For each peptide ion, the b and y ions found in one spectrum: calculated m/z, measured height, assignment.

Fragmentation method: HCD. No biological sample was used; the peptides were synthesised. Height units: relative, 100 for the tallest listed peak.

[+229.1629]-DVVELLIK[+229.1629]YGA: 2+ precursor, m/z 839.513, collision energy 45
345.197 (100%) b1
444.266 (55%) b2
543.334 (40%) b3
667.398 (25%) y4
672.377 (93%) b4
684.947 (8%) b8^2
780.482 (10%) y5
785.461 (59%) b5
893.566 (7%) y6
898.545 (33%) b6
1006.650 (2%) y7
1011.629 (5%) b7
1135.692 (2%) y8

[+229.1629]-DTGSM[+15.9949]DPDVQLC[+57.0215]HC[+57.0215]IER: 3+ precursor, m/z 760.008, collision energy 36
175.119 (31%) y1
304.162 (13%) y2
345.197 (21%) b1
357.671 (14%) y5^2
417.246 (14%) y3
437.687 (18%) y6^2
446.245 (7%) b2
494.229 (15%) y7^2
503.266 (23%) b3
558.258 (8%) y8^2
577.276 (38%) y4
590.298 (46%) b4
607.792 (24%) y9^2
665.306 (3%) y10^2
713.832 (48%) y11^2
714.335 (73%) y5
737.334 (27%) b5
851.374 (3%) b13^2
852.361 (100%) b6
874.366 (93%) y6
987.450 (92%) y7
1064.440 (52%) b8
1115.508 (70%) y8
1163.509 (8%) b9
1214.577 (20%) y9
1291.567 (4%) b10
1329.604 (13%) y10
1426.657 (13%) y11

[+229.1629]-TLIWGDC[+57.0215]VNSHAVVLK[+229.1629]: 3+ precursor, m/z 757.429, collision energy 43
331.218 (33%) b1
376.276 (68%) y1
444.302 (68%) b2
448.300 (3%) y6^2
489.360 (69%) y2
557.386 (100%) b3
588.428 (54%) y3
687.497 (43%) y4
743.465 (25%) b4
756.877 (5%) b11^2
758.534 (37%) y5
792.396 (2%) b12^2
800.487 (10%) b5
895.593 (5%) y6
915.514 (42%) b6
982.625 (3%) y7
1075.544 (20%) b7
1096.668 (2%) y8
1174.613 (7%) b8
1288.656 (7%) b9
1375.688 (7%) b10

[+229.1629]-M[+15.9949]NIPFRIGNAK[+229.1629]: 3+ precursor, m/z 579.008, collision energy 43
366.234 (5%) y5^2
376.276 (100%) y1
377.206 (7%) b1
444.285 (6%) y6^2
447.313 (44%) y2
491.249 (28%) b2
502.781 (2%) b6^2
517.819 (6%) y7^2
561.356 (26%) y3
566.345 (55%) y8^2
604.333 (21%) b3
618.377 (94%) y4
622.887 (13%) y9^2
679.909 (45%) y10^2
731.461 (52%) y5
1131.684 (11%) y8

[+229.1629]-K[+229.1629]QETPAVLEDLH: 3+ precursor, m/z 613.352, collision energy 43
156.077 (100%) y1
269.161 (12%) y2
294.218 (3%) b1^2
358.247 (5%) b2^2
384.188 (2%) y3
422.768 (24%) b3^2
473.292 (29%) b4^2
521.818 (7%) b5^2
557.337 (63%) b6^2
587.428 (4%) b1
606.871 (21%) b7^2
663.413 (3%) b8^2
715.487 (2%) b2
727.935 (1%) b9^2
785.448 (2%) b10^2
844.529 (4%) b3
945.577 (4%) b4
1113.667 (3%) b6
1212.735 (1%) b7

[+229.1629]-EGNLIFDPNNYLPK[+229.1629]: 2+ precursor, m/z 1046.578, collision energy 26
359.213 (4%) b1
473.328 (100%) y2
530.277 (4%) b3
586.413 (8%) y3
643.361 (12%) b4
756.445 (21%) b5
903.514 (8%) b6
1018.541 (71%) b7
1074.615 (50%) y7

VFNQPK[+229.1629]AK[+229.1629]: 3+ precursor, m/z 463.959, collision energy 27
247.144 (10%) b2
361.187 (6%) b3
376.276 (5%) y1
402.789 (3%) y3^2
447.313 (3%) y2
451.315 (100%) y4^2
489.246 (4%) b4
515.345 (13%) y5^2
572.366 (46%) y6^2
645.900 (10%) y7^2

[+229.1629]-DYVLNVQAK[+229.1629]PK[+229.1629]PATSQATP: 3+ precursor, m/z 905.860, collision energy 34
116.071 (29%) y1
217.118 (21%) y2
345.197 (39%) b1
508.260 (26%) b2
607.329 (42%) b3
720.413 (32%) b4
745.443 (100%) b9^2
772.384 (4%) y8
792.480 (4%) y11^2
834.456 (61%) b5
933.524 (22%) b6
972.598 (25%) b11^2
1055.125 (4%) y16^2
1056.643 (4%) b13^2
1061.583 (13%) b7
1107.167 (8%) b14^2
1129.641 (6%) y9
1132.620 (12%) b8
1150.683 (5%) b15^2
1214.712 (10%) b16^2
1226.694 (18%) y10
1250.231 (9%) b17^2
1489.878 (5%) b9

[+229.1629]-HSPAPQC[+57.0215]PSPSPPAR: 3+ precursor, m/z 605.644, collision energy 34
175.119 (7%) y1
220.634 (6%) y4^2
227.634 (1%) b2^2
276.161 (2%) b3^2
311.679 (19%) b4^2
312.677 (18%) y6^2
343.209 (2%) y3
356.193 (3%) y7^2
360.206 (9%) b5^2
367.229 (11%) b1
404.719 (9%) y8^2
424.235 (37%) b6^2
440.262 (14%) y4
454.261 (23%) b2
484.735 (7%) y9^2
504.250 (19%) b7^2
527.294 (6%) y5
551.314 (3%) b3
597.290 (18%) y11^2
622.351 (100%) b4
624.346 (63%) y6
711.378 (14%) y7
808.431 (99%) y8
847.462 (22%) b6
968.462 (18%) y9
1007.493 (5%) b7
1096.520 (3%) y10
1193.573 (2%) y11

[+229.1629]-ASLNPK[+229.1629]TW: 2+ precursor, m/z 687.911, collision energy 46
205.097 (3%) y1
301.207 (61%) b1
306.145 (5%) y2
388.239 (100%) b2
501.323 (54%) b3
615.366 (93%) b4
663.403 (9%) y3
712.419 (8%) b5
760.456 (64%) y4
874.498 (7%) y5

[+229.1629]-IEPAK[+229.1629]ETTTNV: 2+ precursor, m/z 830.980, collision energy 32
232.129 (4%) y2
333.177 (4%) y3
343.254 (58%) b1
434.225 (1%) y4
472.297 (100%) b2
499.326 (15%) b5^2
563.847 (32%) b6^2
569.350 (3%) b3
595.335 (5%) y9^2
614.371 (27%) b7^2
640.387 (6%) b4
659.856 (2%) y10^2
664.895 (44%) b8^2
715.419 (45%) b9^2
772.440 (85%) b10^2
997.645 (2%) b5
1021.573 (4%) y7
1092.610 (3%) y8
1126.687 (3%) b6
1189.663 (50%) y9
1318.705 (23%) y10